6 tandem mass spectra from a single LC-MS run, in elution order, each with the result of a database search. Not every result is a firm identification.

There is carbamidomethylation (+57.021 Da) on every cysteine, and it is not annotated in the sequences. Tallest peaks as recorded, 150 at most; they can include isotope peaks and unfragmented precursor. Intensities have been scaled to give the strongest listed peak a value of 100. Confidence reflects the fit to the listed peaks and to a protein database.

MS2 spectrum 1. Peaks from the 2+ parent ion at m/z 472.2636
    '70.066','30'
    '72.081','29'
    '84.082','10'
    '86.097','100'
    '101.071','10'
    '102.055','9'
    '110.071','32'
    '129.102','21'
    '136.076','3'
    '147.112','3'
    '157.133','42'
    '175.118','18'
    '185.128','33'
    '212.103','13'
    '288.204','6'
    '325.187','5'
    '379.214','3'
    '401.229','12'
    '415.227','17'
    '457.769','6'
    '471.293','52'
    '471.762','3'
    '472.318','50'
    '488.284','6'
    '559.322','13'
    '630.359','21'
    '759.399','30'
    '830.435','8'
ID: LAEAVGLDR
Confidence: 95%
Precursor error: -0.8 ppm | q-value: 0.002 | Observed mass: 942.513 Da
What each peak is: {"72.08": "immonium V", "86.10": "immonium L/I", "102.06": "immonium E", "157.13": "a2", "175.12": "y1", "185.13": "b2", "559.32": "y5", "630.36": "y6", "759.40": "y7", "830.44": "y8"}

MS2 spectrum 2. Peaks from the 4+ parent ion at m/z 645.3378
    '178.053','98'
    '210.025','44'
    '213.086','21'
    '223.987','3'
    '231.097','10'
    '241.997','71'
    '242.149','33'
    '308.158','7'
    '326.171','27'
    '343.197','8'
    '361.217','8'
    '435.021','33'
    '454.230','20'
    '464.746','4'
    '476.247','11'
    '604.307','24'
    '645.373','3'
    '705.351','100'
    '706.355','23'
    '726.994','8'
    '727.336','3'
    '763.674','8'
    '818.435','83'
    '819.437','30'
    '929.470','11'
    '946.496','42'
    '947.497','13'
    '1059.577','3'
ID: GQIHDRLQQARESLQLTQDSVR
Confidence: 90%
Precursor error: -5.8 ppm | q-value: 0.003 | Observed mass: 2577.322 Da
What each peak is: {"242.15": "internal QI", "343.20": "internal QLT", "361.22": "y3", "464.75": "y8-H2O²⁺", "476.25": "y4", "604.31": "y5", "705.35": "y6", "706.36": "y6 M+1", "818.44": "y7", "819.44": "y7 M+1", "929.47": "y8-NH3", "946.50": "y8", "947.50": "y8 M+1", "1059.58": "y9"}

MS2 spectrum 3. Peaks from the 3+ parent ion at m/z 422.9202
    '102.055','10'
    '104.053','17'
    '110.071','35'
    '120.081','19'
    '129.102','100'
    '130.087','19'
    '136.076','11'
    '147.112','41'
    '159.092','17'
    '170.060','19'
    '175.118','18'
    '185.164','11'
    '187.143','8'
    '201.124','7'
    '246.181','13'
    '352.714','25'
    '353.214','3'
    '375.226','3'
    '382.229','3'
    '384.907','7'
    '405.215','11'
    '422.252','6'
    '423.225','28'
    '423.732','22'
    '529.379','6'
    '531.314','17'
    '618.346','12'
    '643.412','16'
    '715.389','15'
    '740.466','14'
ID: unidentified
Observed mass: 1265.739 Da

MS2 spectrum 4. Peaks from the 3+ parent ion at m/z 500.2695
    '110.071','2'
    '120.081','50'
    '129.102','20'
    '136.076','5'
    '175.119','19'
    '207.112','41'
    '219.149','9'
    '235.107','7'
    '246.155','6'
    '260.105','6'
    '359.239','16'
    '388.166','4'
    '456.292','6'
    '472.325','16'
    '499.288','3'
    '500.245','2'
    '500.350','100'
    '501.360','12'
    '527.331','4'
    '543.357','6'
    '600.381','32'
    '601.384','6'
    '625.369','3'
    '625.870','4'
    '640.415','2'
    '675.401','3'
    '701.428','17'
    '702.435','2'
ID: YLSRYDTGALALR
Confidence: 95%
Precursor error: -4.9 ppm | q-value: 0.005 | Observed mass: 1497.787 Da
What each peak is: {"136.08": "immonium Y", "175.12": "y1", "359.24": "y3", "472.33": "y4", "543.36": "y5", "600.38": "y6", "601.38": "y6 M+1", "701.43": "y7", "702.44": "y7 M+1"}

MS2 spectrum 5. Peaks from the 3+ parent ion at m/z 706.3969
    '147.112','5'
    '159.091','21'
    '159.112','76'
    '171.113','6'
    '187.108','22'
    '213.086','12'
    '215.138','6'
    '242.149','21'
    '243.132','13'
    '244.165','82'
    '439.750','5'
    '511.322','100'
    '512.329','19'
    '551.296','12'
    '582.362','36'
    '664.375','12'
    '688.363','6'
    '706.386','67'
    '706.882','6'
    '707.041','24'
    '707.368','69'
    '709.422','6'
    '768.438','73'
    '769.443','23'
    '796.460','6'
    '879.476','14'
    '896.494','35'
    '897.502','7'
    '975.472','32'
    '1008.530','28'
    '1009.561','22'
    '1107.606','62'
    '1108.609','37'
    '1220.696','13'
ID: unidentified
Observed mass: 2116.169 Da

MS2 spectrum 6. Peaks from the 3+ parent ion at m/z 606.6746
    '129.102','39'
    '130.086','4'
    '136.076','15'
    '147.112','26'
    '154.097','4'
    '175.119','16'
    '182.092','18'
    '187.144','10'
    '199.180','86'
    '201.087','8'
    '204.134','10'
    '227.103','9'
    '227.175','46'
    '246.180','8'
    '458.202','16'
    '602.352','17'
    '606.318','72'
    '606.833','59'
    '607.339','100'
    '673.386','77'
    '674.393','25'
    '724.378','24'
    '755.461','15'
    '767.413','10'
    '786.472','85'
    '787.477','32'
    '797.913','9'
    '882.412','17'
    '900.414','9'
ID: unassigned
Observed mass: 1817.002 Da

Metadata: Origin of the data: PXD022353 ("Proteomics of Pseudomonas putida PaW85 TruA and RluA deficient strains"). Species: Pseudomonas putida KT2440. Experimental condition: strain: PaW85 (KT2440 isogenic); material: whole cells; genotype: wild type; medium: M9 glucose + casamino acids; time: mid-log phase. Digestion protease: trypsin. Acquired on LTQ Orbitrap XL.